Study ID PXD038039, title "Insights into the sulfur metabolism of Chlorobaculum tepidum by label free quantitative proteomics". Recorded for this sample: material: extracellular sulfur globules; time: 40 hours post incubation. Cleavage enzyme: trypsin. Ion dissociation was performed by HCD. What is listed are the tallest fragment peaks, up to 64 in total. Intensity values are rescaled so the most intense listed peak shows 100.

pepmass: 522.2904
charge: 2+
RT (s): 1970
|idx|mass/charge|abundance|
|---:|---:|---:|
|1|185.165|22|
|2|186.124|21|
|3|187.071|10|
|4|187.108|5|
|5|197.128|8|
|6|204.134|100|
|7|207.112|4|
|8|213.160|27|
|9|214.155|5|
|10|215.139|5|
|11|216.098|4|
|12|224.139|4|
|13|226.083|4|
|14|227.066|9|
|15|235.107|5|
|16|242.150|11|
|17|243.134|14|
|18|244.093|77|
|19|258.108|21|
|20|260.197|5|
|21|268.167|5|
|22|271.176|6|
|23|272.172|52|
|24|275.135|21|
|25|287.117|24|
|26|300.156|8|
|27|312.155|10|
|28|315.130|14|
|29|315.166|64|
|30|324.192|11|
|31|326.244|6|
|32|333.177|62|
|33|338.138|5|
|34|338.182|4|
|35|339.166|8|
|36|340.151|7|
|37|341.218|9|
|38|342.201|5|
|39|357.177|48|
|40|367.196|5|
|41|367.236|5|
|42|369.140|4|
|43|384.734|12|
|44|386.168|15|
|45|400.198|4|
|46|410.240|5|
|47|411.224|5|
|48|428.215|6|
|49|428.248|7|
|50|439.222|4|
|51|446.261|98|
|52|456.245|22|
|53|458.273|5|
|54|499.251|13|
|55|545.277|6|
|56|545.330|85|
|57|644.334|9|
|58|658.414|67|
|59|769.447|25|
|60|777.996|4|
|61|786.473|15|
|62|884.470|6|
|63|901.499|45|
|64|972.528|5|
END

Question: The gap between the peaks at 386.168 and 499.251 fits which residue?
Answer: A gap of 113.083 fits leucine or isoleucine (L/I), residue mass 113.084.

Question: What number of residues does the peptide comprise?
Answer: 10 amino acid residues.

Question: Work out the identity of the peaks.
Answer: 204.134: y2, 333.177: y3, 446.261: y4, 545.330: y5, 658.414: y6, 786.473: y7, 901.499: y8, 972.528: y9, 258.108: b3, 386.168: b4, 499.251: b5, 186.124: y2-H2O, 187.108: y2-NH3, 315.166: y3-H2O, 428.248: y4-H2O, 769.447: y7-NH3, 384.734: y7-H2O++, 884.470: y8-NH3, 369.140: b4-NH3, 185.165: int(LV-CO), 187.071: int(AD), 213.160: int(LV), 214.155: int(QL-CO), 215.139: int(LE-CO), 216.098: int(DQ-CO), 242.150: int(QL), 243.134: int(LE), 244.093: int(DQ), 300.156: int(LEG), 315.130: int(ADQ), 324.192: int(VLE-H2O), 326.244: int(LVL), 341.218: int(QLV), 342.201: int(VLE), 357.177: int(DQL), 428.215: int(ADQL), 456.245: int(DQLV)

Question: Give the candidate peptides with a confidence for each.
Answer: AADQLVLEGK [confident, 99%]

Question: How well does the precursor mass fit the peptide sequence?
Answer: The mass error is +0.4 ppm, as the calculated m/z is 522.2902.